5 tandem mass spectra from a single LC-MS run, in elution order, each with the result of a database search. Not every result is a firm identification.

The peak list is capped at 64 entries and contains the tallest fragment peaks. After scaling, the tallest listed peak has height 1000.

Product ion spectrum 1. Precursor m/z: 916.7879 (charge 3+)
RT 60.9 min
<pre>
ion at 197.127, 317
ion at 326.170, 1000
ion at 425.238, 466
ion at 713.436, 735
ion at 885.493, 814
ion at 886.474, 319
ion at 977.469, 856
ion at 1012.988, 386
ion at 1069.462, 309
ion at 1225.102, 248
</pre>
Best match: AVEPVEVAPAPTSNADEAN[Deamidated]GDAPLTRR
Estimated probability: 0.55
Lower-ranked matches: another sequence or form - 0.45
Neutral mass: 2747.342 Da
Fragment annotation:
- 713.44: y6+
- 885.49: y8+
- 977.47: y19++
- 1012.99: y20++
- 1225.10: y24++
- 197.13: int PV
- 326.17: int VEP
- 425.24: int VEPV

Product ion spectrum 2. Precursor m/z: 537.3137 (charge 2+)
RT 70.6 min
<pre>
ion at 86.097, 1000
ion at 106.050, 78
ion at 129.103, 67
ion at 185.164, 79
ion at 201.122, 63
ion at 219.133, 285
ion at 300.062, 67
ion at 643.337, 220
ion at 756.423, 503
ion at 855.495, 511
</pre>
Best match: KQTN[Deamidated]GLLVLS
Estimated probability: 0.85
Lower-ranked matches: another sequence or form - 0.15
Formula: C47H84N12O16 | Protein: Superoxide dismutase (NMQ05_07460, A0ACD4B9N3) | Protein positions: 199-208 | Neutral mass: 1072.613 Da
Fragment annotation:
- 106.05: y1+
- 219.13: y2+
- 643.34: b6+
- 756.42: b7+
- 855.50: b8+
- 201.12: y2-H2O+
- 86.10: immonium L/I

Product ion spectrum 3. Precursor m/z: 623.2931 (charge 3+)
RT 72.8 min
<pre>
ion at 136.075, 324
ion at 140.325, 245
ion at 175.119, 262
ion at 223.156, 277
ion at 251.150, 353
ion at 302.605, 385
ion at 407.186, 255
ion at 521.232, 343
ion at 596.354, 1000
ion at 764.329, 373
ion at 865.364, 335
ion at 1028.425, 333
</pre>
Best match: HLVVFPM[Oxidation]YTQN[Deamidated]GSSDR
Estimated probability: 0.85
Lower-ranked matches: HLVVFPM[Oxidation]YTQ[Deamidated]NGSSDR - 0.05
The fragments leave the site open.
Formula: C81H122N22O27S | Neutral mass: 1866.857 Da
Fragment annotation (best match):
- 175.12: y1+
- 521.23: y5+
- 865.36: y8+
- 1028.43: y9+
- 251.15: b2+
- 596.35: b5+
- 223.16: a2+
- 136.08: immonium Y

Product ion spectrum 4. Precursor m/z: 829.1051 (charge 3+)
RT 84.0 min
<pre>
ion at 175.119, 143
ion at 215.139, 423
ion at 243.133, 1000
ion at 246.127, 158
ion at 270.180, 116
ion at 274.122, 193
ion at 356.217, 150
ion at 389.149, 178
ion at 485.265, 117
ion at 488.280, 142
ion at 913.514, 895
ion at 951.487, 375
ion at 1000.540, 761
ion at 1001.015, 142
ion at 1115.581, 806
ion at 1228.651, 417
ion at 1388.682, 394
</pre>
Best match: LEIEVTGSGASEIPRDESN[Deamidated]LIVR
Estimated probability: 0.35
Lower-ranked matches: LEIEVTGSGASEIPRDESNLIVR isolated at M+1 - 0.25; another sequence or form - 0.40
Either deamidation, or the instrument picked a heavier isotope.
Neutral mass: 2484.293 Da
Fragment annotation (best match):
- 175.12: y1+
- 951.49: y18++
- 1001.02: y19++
- 243.13: b2+
- 356.22: b3+
- 485.27: b4+
- 215.14: a2+

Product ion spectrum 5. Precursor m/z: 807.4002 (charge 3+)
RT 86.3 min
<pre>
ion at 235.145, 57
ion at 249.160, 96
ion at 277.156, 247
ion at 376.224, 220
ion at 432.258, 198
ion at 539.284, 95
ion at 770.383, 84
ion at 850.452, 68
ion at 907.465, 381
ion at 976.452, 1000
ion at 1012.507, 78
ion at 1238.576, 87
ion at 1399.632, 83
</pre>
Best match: ARVEGQELEEEELGFQEIASR isolated at M+1
Estimated probability: 0.90
Lower-ranked matches: none
Formula: C102H163N29O39 | Neutral mass: 2419.179 Da (M+1 peak)
Fragment annotation:
- 850.45: y7+
- 907.47: y8+
- 770.38: b7+
- 1012.51: b9+
- 1399.63: b12+

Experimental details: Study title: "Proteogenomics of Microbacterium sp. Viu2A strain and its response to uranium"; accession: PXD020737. Biological source: Microbacterium sp. Shotgun proteomics of the bacterium Microbacterium sp. Viu2A exposed to 10 µM uranyl nitrate versus an unexposed control. Cells were sampled 30 min, 4 h and 24 h after exposure, and proteins were identified against a database derived from the strain's complete genome. Recorded for this sample: strain: Viu2A. Cleaved with trypsin. The measurements were made on Q Exactive HF.